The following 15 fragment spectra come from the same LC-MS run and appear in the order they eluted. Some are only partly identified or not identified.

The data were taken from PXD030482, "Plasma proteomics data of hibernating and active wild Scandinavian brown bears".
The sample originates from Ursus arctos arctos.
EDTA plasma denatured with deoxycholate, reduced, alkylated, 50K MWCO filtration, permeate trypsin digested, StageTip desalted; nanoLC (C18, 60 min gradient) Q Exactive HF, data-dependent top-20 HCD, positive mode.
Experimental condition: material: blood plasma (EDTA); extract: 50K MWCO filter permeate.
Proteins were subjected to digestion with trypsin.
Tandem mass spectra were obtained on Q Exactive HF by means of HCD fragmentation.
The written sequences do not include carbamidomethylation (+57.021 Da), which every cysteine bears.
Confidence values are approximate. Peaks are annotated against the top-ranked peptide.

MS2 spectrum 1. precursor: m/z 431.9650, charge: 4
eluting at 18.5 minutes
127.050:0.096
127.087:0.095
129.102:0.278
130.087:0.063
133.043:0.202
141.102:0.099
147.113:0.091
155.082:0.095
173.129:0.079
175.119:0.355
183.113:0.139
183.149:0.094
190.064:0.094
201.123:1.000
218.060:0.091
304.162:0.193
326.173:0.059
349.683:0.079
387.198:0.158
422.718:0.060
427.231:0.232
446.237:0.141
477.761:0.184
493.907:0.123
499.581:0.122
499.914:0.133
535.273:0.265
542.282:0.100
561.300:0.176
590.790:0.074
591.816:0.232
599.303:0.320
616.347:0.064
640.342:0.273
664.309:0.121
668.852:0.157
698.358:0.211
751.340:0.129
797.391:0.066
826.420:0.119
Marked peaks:
- 175.119: y(1) +R
- 304.162: y(2) +E
- 561.300: y(4) +KE
- 698.358: y(5) +H
- 349.683: y(5)++
- 826.420: y(6) +Q
- 477.761: y(7)++ +K
- 535.273: y(8)++ +D
- 591.816: y(9)++ +L
- 640.342: y(10)++ +P
- 427.231: y(10)+++
- 668.852: y(11)++ +G
- 446.237: y(11)+++
- 499.581: y(12)+++ +C
- 201.123: a(2)
- 127.087: int. GP-CO
- 155.082: int. GP
- 190.064: int. CG-CO
- 218.060: int. CG
- 326.173: int. PLD
- 133.043: C(cam) immonium
- 499.914: y(12)+++ 13C
Peptide: DLCGPLDKQHKEER
Conf.: near certain
PTMs: only the fixed ones
Precursor error: -0.2 ppm
Residues whose order the peaks leave open: D1-L2, K11-E12

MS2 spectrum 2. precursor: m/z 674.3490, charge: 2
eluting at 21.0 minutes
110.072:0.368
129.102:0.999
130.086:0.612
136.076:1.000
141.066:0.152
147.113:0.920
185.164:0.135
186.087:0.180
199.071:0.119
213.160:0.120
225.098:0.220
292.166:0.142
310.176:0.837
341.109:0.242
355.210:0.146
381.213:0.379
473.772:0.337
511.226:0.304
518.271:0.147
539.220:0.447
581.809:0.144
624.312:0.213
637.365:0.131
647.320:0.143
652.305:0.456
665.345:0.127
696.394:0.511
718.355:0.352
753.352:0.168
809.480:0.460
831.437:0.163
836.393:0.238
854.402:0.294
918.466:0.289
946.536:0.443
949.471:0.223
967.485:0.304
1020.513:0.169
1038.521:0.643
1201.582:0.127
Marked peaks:
- 147.113: y(1) +K
- 310.176: y(2) +Y
- 381.213: y(3) +A
- 696.394: y(6) +TTL
- 809.480: y(7) +I
- 946.536: y(8) +H
- 473.772: y(8)++
- 581.809: y(10)++ +SE
- 186.087: b(3) +GGA
- 539.220: b(6) +SEH
- 652.305: b(7) +I
- 753.352: b(8) +T
- 854.402: b(9) +T
- 967.485: b(10) +L
- 1038.521: b(11) +A
- 1201.582: b(12) +Y
- 129.102: y(1)-H2O
- 130.086: y(1)-NH3
- 292.166: y(2)-H2O
- 836.393: b(9)-H2O
- 949.471: b(10)-H2O
- 1020.513: b(11)-H2O
- 511.226: a(6)
- 624.312: a(7)
- 665.345: prec-H2O++
- 110.072: H immonium
- 136.076: Y immonium
Peptide: GGASEHITTLAYK
Conf.: near certain
PTMs: none
Precursor error: +0.3 ppm
Protein: Complement component C8 beta chain (C8B, A0A384CRD2)
Residues: 429-441
Residues whose order the peaks leave open: G1-A3, S4-E5

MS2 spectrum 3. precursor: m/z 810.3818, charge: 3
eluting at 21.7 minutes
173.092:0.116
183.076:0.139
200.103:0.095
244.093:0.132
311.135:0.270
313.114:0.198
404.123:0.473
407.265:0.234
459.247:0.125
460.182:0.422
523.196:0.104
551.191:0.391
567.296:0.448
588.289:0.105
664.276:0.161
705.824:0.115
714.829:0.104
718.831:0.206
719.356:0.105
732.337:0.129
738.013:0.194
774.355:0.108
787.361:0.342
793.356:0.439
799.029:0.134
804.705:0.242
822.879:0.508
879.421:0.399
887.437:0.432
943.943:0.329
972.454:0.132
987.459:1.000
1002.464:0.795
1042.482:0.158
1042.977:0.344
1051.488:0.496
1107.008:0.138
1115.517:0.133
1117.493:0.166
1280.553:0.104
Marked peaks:
- 459.247: y(3) +HFR
- 588.289: y(4) +E
- 774.355: y(6) +GE
- 887.437: y(7) +L
- 1002.464: y(8) +D
- 1042.482: y(17)-NH3++
- 183.076: b(2)-H2O
- 311.135: b(3)-H2O
- 705.824: b(12)-NH3++
- 173.092: a(2)
- 804.705: prec-NH3+++
- 1042.977: y(17)-NH3++ 13C
Peptide: EAQQSEIAHRYNDLGEEHFR
Conf.: very likely
PTMs: none
Precursor error: +3.3 ppm
Residues whose order the peaks leave open: E1-N12, G15-E16, H18-R20

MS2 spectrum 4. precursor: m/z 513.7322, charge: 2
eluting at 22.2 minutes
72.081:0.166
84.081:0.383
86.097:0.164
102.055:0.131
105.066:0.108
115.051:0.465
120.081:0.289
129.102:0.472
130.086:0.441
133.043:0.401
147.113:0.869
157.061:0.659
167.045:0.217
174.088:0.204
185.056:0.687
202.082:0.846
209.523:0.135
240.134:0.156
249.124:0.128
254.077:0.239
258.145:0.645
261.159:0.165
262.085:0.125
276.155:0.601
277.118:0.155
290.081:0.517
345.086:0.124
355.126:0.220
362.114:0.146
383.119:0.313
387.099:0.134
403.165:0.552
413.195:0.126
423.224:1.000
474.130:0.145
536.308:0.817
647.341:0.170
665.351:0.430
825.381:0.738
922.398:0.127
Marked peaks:
- 147.113: y(1) +K
- 276.155: y(2) +E
- 423.224: y(3) +F
- 536.308: y(4) +L
- 665.351: y(5) +E
- 825.381: y(6) +C
- 413.195: y(6)++
- 202.082: b(2) +SN
- 362.114: b(3) +C
- 129.102: y(1)-H2O
- 130.086: y(1)-NH3
- 258.145: y(2)-H2O
- 647.341: y(5)-H2O
- 922.398: y(7)-NH3
- 185.056: b(2)-NH3
- 345.086: b(3)-NH3
- 474.130: b(4)-NH3
- 174.088: a(2)
- 249.124: int. FE-CO
- 261.159: int. LF
- 262.085: int. CE-CO
- 277.118: int. FE
- 290.081: int. CE
- 403.165: int. CEL
- 84.081: K-NH3 immonium
- 86.097: L/I immonium
- 102.055: E immonium
- 120.081: F immonium
- 133.043: C(cam) immonium
Peptide: SNCELFEK
Conf.: near certain
PTMs: only the fixed ones
Precursor error: +1.0 ppm
Residues whose order the peaks leave open: S1-N2

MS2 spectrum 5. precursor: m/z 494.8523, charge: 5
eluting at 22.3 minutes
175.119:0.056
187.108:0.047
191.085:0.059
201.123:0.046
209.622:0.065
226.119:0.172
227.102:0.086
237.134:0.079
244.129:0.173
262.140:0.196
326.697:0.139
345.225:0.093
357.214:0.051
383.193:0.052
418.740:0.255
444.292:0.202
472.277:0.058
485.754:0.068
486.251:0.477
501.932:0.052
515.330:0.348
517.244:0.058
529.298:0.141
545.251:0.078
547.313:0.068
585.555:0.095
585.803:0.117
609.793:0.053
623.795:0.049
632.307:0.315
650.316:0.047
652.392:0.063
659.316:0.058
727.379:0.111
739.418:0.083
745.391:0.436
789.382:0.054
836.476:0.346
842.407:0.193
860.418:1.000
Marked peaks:
- 175.119: y(1) +R
- 345.225: y(3) +VA
- 444.292: y(4) +V
- 515.330: y(5) +A
- 652.392: y(6) +H
- 326.697: y(6)++
- 739.418: y(7) +S
- 836.476: y(8) +P
- 418.740: y(8)++
- 547.313: y(11)++ +ASV
- 501.932: y(14)+++ +CHL
- 191.085: a(2)
Peptide: MSVDKYKDCHLASVPSHAVVAR
Conf.: very likely
PTMs: only the fixed ones
Precursor error: -0.2 ppm
Residues whose order the peaks leave open: M1-D8, C9-L11, A12-V14, V20-A21

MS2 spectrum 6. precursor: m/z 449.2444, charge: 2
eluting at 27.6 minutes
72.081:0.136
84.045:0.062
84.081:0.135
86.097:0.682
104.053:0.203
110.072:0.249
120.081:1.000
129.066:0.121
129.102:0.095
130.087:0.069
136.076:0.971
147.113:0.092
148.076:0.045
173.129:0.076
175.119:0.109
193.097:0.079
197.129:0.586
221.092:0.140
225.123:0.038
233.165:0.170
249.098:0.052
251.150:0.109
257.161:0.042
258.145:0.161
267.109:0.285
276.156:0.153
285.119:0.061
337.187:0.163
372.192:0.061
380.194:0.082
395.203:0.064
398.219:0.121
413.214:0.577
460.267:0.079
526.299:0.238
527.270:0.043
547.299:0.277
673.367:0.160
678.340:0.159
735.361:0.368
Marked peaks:
- 147.113: y(1) +K
- 276.156: y(2) +E
- 413.214: y(3) +H
- 526.299: y(4) +I
- 673.367: y(5) +F
- 337.187: y(5)++
- 225.123: b(2) +[Gln->pyro-Glu]-QI
- 372.192: b(3) +F
- 129.102: y(1)-H2O
- 130.087: y(1)-NH3
- 258.145: y(2)-H2O
- 395.203: y(3)-H2O
- 84.045: a(1)
- 197.129: a(2)
- 249.098: int. HE-H2O
- 251.150: int. IH
- 267.109: int. HE
- 380.194: int. IHE
- 398.219: int. FIH
- 84.081: K-NH3 immonium
- 86.097: L/I immonium
- 110.072: H immonium
- 120.081: F immonium
Peptide: [Gln->pyro-Glu]-QIFIHEK
Conf.: near certain
PTMs: cyclisation to pyroglutamate on the N-terminus
Precursor error: -1.5 ppm
Residues whose order the peaks leave open: Q1-I2

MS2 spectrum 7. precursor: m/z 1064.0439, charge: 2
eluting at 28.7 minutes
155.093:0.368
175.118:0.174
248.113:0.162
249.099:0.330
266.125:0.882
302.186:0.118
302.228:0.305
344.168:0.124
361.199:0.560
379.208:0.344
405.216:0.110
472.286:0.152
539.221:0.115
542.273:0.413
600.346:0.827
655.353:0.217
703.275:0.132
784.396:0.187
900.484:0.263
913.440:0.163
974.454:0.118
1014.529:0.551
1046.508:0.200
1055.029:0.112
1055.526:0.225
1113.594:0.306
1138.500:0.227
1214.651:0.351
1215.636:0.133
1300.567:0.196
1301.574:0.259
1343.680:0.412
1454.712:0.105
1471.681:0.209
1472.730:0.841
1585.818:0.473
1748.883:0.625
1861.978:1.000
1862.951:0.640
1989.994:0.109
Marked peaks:
- 175.118: y(1) +R
- 600.346: y(5)
- 900.484: y(8) +SNV
- 1014.529: y(9) +N
- 1113.594: y(10) +V
- 1214.651: y(11) +T
- 1343.680: y(12) +E
- 1472.730: y(13) +E
- 1585.818: y(14) +I
- 1748.883: y(15) +Y
- 1861.978: y(16) +L
- 1989.994: y(17) +Q
- 266.125: b(2) +HQ
- 379.208: b(3) +L
- 542.273: b(4) +Y
- 655.353: b(5) +I
- 784.396: b(6) +E
- 913.440: b(7) +E
- 1454.712: y(13)-H2O
- 248.113: b(2)-H2O
- 249.099: b(2)-NH3
- 361.199: b(3)-H2O
- 1055.029: prec-H2O++
- 1055.526: prec-NH3++
Peptide: HQLYIEETVNSNVPTNLR
Conf.: near certain
PTMs: none
Precursor error: -1.1 ppm
Protein: Fibrinogen beta chain (FGB, A0A8M1FDK5)
Residues: 260-277
Residues whose order the peaks leave open: S11-V13, P14-L17

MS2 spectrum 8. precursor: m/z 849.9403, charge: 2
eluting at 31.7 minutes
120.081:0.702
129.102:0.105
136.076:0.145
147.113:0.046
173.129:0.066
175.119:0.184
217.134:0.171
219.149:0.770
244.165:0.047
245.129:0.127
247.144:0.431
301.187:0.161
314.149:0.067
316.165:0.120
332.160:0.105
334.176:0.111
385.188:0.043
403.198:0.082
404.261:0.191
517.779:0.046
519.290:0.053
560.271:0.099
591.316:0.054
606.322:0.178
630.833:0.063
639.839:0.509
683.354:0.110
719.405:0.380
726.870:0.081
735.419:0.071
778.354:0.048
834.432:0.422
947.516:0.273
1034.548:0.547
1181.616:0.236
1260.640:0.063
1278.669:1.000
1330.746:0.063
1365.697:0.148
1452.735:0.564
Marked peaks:
- 175.119: y(1) +R
- 404.261: y(3) +TK
- 519.290: y(4) +D
- 606.322: y(5) +S
- 719.405: y(6) +L
- 834.432: y(7) +D
- 947.516: y(8) +L
- 1034.548: y(9) +S
- 517.779: y(9)++
- 1181.616: y(10) +F
- 591.316: y(10)++
- 1278.669: y(11) +P
- 639.839: y(11)++
- 1365.697: y(12) +S
- 683.354: y(12)++
- 1452.735: y(13) +S
- 726.870: y(13)++
- 247.144: b(2) +FV
- 334.176: b(3) +S
- 630.833: y(11)-H2O++
- 316.165: b(3)-H2O
- 403.198: b(4)-H2O
- 219.149: a(2)
- 217.134: int. PF-CO
- 245.129: int. PF
- 314.149: int. SPF-H2O
- 332.160: int. SPF
- 560.271: int. PFSLD
- 120.081: F immonium
Peptide: FVSSPFSLDLSDTKR
Conf.: near certain
PTMs: none
Precursor error: +2.1 ppm
Protein: Complement C4-A isoform X1 (C4A, A0A8M1H0V4)
Residues: 361-375
Residues whose order the peaks leave open: F1-V2, T13-K14

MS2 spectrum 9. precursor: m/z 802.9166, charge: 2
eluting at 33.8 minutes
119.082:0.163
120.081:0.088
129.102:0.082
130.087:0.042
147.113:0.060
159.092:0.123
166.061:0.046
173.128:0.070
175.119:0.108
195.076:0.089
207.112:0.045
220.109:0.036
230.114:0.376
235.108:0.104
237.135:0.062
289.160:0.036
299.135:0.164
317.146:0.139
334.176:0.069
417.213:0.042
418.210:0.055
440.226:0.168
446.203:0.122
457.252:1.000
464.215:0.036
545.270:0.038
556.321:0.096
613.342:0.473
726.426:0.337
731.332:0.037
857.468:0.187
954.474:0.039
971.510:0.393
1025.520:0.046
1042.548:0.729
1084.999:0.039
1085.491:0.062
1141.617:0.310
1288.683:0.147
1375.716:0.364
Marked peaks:
- 175.119: y(1) +R
- 289.160: y(2) +N
- 457.252: y(4) +PA
- 556.321: y(5) +V
- 613.342: y(6) +G
- 726.426: y(7) +L
- 857.468: y(8) +M
- 971.510: y(9) +N
- 1042.548: y(10) +A
- 1141.617: y(11) +V
- 1288.683: y(12) +F
- 1375.716: y(13) +S
- 230.114: b(2) +TQ
- 317.146: b(3) +S
- 464.215: b(4) +F
- 440.226: y(4)-NH3
- 1025.520: y(10)-NH3
- 299.135: b(3)-H2O
- 446.203: b(4)-H2O
- 545.270: b(5)-H2O
- 731.332: b(7)-NH3
- 207.112: int. SF-CO
- 235.108: int. SF
- 334.176: int. SFV
- 120.081: F immonium
Peptide: TQSFVANMLGVPANR
Conf.: near certain
PTMs: none
Precursor error: +2.9 ppm
Residues whose order the peaks leave open: T1-Q2, P12-A13

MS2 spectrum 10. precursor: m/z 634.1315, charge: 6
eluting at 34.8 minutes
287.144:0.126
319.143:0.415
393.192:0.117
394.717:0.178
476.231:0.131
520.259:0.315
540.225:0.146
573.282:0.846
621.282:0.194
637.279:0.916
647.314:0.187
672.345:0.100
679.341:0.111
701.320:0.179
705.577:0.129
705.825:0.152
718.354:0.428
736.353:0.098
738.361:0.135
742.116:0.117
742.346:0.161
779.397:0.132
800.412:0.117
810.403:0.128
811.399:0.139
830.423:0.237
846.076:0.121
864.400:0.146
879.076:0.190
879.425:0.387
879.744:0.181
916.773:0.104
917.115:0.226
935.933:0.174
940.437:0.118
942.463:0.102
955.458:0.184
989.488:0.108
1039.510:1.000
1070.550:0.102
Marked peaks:
- 393.192: y(3) +MSR
- 540.225: y(4) +M[Oxidation]
- 637.279: y(5) +P
- 319.143: y(5)++
- 736.353: y(6) +V
- 864.400: y(7) +Q
- 935.933: b(16)++
- 879.076: b(22)+++
- 476.231: y(4)-CH4SO
- 573.282: y(5)-CH4SO
- 287.144: y(5)-CH4SO++
- 672.345: y(6)-CH4SO
- 800.412: y(7)-CH4SO
Peptide: GKWEKPFEAEHTSVEDFHVDEHTTVQVPM[Oxidation]MSR
Conf.: toss-up
Runners-up: GKWEKPFEAEHTSVEDFHVDEHTTVQVPMM[Oxidation]SR - long shot
These differ only in where the modification sits.

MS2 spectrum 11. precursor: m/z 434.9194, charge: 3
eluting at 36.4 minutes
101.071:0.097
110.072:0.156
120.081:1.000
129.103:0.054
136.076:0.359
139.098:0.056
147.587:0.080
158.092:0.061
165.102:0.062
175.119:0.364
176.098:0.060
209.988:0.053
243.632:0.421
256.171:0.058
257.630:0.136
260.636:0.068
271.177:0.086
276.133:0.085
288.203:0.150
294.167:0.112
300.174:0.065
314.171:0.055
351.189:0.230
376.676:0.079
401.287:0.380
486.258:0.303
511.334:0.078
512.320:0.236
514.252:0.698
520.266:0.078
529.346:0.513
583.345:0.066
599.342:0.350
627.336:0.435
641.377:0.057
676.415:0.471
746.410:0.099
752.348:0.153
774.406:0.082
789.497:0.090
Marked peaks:
- 175.119: y(1) +R
- 288.203: y(2) +L
- 401.287: y(3) +L
- 529.346: y(4) +Q
- 676.415: y(5) +F
- 789.497: y(6) +L
- 294.167: b(2) +RH
- 147.587: b(2)++
- 351.189: b(3) +G
- 176.098: b(3)++
- 514.252: b(4) +Y
- 257.630: b(4)++
- 627.336: b(5) +L
- 314.171: b(5)++
- 774.406: b(6) +F
- 158.092: y(1)-NH3
- 271.177: y(2)-NH3
- 511.334: y(4)-H2O
- 512.320: y(4)-NH3
- 486.258: a(4)
- 599.342: a(5)
- 746.410: a(6)
- 276.133: int. FQ
- 101.071: Q immonium
- 110.072: H immonium
- 120.081: F immonium
- 136.076: Y immonium
Peptide: RHGYLFQLLR
Conf.: near certain
PTMs: none
Precursor error: +0.5 ppm
Residues whose order the peaks leave open: R1-H2

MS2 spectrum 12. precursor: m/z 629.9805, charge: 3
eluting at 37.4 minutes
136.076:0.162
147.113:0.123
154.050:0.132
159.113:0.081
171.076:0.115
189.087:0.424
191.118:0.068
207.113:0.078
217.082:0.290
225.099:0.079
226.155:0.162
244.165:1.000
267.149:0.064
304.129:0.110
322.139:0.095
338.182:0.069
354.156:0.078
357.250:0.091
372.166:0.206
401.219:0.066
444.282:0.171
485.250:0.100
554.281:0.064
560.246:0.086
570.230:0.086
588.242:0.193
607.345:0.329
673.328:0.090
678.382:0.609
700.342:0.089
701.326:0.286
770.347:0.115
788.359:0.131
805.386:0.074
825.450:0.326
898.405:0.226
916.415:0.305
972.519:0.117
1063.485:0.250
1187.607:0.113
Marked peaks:
- 147.113: y(1) +K
- 244.165: y(2) +P
- 357.250: y(3) +L
- 444.282: y(4) +S
- 607.345: y(5) +Y
- 678.382: y(6) +A
- 825.450: y(7) +F
- 972.519: y(8) +F
- 1187.607: y(10) +SQ
- 217.082: b(2) +SE
- 588.242: b(5) +FSH
- 701.326: b(6) +I
- 788.359: b(7) +S
- 916.415: b(8) +Q
- 1063.485: b(9) +F
- 226.155: y(2)-H2O
- 570.230: b(5)-H2O
- 770.347: b(7)-H2O
- 898.405: b(8)-H2O
- 189.087: a(2)
- 560.246: a(5)
- 673.328: a(6)
- 225.099: int. SH
- 304.129: int. AYS-H2O
- 322.139: int. AYS
- 338.182: int. SHI
- 354.156: int. FSH-H2O
- 372.166: int. FSH
- 485.250: int. FSHI
- 136.076: Y immonium
Peptide: SEFSHISQFFAYSLPK
Conf.: near certain
PTMs: none
Precursor error: -0.3 ppm
Residues whose order the peaks leave open: S1-E2, F3-H5

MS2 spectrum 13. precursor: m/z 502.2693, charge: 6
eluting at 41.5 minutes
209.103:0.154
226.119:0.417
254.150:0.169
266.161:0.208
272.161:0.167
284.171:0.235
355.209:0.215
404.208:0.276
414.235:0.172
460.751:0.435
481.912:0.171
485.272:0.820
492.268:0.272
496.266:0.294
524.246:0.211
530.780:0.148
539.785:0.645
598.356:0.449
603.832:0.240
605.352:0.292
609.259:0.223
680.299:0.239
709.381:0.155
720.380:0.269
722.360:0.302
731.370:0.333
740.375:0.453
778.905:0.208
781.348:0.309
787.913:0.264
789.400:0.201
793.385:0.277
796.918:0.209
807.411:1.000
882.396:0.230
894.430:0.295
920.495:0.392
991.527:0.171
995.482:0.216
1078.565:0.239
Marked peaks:
- 284.171: y(2) +HK
- 355.209: y(3) +A
- 492.268: y(4) +H
- 605.352: y(5) +L
- 720.380: y(6) +D
- 807.411: y(7) +S
- 404.208: y(7)++
- 920.495: y(8) +L
- 460.751: y(8)++
- 991.527: y(9) +A
- 496.266: y(9)++
- 1078.565: y(10) +S
- 539.785: y(10)++
- 414.235: b(4)
- 485.272: b(5) +A
- 598.356: b(6) +L
- 740.375: b(15)++
- 796.918: b(16)++ +L
- 266.161: y(2)-H2O
- 789.400: y(7)-H2O
- 530.780: y(10)-H2O++
- 731.370: b(15)-H2O++
- 787.913: b(16)-H2O++
- 209.103: int. HA
- 226.119: int. PGA
- 254.150: int. ALS-H2O
- 272.161: int. ALS
Peptide: KVADALTTAAGHLDDLPGALSALSDLHAHK
Conf.: very likely
PTMs: none
Precursor error: -0.2 ppm
Residues whose order the peaks leave open: K1-D4, T7-D15, P17-L20, H29-K30

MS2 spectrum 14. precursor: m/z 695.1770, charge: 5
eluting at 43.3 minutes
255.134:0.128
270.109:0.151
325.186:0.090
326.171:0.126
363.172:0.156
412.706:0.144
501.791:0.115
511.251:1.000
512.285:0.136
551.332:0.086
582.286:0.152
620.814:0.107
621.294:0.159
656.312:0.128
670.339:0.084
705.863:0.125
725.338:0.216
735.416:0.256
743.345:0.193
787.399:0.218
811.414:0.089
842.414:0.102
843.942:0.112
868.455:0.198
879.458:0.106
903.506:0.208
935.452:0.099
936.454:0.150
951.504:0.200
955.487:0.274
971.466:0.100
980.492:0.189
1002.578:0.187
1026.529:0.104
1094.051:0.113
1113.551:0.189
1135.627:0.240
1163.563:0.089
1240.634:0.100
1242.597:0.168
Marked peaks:
- 1240.634: y(12)
- 620.814: y(12)++
- 705.863: y(14)++ +AV
- 787.399: y(15)++ +Y
- 843.942: y(16)++ +L
- 879.458: y(17)++ +A
- 980.492: y(19)++ +DS
- 1094.051: y(22)++ +GAV
- 735.416: b(7)
- 903.506: b(9) +PA
- 1002.578: b(10) +V
- 501.791: b(10)++
- 551.332: b(11)++ +V
- 325.186: int. PLN
Peptide: LHLQTAAPAVVALGAVDSALYAVGGSSHRPLNMGK
Conf.: very likely
PTMs: none
Precursor error: +0.9 ppm
Residues whose order the peaks leave open: L1-A7, P8-A9, A12-L13, G14-V16, D17-S18, A22-V23, G24-K35

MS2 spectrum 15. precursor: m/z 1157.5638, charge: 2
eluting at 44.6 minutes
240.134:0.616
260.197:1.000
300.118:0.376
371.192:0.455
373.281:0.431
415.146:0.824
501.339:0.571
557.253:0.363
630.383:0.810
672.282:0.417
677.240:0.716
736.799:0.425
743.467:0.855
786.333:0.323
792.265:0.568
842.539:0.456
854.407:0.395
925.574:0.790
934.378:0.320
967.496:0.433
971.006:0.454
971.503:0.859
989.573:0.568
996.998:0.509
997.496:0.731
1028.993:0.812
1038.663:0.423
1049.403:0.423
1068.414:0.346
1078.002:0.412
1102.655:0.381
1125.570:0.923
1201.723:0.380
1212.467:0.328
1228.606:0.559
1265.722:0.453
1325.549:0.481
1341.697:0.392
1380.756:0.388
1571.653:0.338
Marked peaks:
- 260.197: y(2) +IK
- 373.281: y(3) +I
- 501.339: y(4) +Q
- 630.383: y(5) +E
- 743.467: y(6) +I
- 842.539: y(7) +V
- 989.573: y(8) +M[Oxidation]
- 1102.655: y(9) +I
- 1265.722: y(10) +Y
- 1380.756: y(11) +D
- 1028.993: y(17)++
- 557.253: b(5)
- 672.282: b(6) +D
- 934.378: b(8) +FD
- 1049.403: b(9) +D
- 1212.467: b(10) +Y
- 1325.549: b(11) +I
- 736.799: b(12)++ +M[Oxidation]
- 1571.653: b(13) +V
- 786.333: b(13)++
- 925.574: y(8)-CH4SO
- 1038.663: y(9)-CH4SO
- 1201.723: y(10)-CH4SO
- 996.998: y(17)-CH4SO++
- 240.134: b(2)-H2O
- 1125.570: prec-CH4SO++
- 300.118: int. PSD
- 371.192: int. IEQ
- 415.146: int. PSDD
- 677.240: int. PSDDFD
- 997.496: y(17)-CH4SO++ 13C
Peptide: KEPSDDFDDYIM[Oxidation]VIEQIIK
Conf.: near certain
PTMs: oxidation on M12
Precursor error: +1.9 ppm
Residues whose order the peaks leave open: K1-E2, P3-D5, F7-D8, I18-K19